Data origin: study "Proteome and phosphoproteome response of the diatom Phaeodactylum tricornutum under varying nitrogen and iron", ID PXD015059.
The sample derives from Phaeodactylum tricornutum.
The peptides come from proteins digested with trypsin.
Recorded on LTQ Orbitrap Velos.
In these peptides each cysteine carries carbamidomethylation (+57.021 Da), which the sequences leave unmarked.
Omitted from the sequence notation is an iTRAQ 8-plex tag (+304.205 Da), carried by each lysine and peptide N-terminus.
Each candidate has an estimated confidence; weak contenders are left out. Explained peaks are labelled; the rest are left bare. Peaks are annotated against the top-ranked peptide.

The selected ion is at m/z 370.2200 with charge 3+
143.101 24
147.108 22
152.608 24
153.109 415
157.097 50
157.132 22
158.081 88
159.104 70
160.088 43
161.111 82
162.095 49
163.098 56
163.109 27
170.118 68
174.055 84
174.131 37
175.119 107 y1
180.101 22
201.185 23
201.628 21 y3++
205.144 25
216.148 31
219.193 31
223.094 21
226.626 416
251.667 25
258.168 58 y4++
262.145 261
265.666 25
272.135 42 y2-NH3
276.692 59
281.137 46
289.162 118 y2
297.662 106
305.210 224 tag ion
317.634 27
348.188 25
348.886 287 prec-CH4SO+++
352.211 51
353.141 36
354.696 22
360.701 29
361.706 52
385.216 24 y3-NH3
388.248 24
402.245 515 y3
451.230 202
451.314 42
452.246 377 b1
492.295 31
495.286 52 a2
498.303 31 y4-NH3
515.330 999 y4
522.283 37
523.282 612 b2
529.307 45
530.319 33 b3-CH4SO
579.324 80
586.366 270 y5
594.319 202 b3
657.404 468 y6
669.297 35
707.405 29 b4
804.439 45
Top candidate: M(ox)AALLNR (99%)
Chemical formula: C40[13C]7H85N14[15N]O13S
Explained intensity: 60%
Bond coverage: 6 of 6
From protein: ATP-dependent protease ATPase subunit HslU (PHATR_41790, B5Y4Z9)
Organism: Phaeodactylum tricornutum
Order not shown by the fragments: none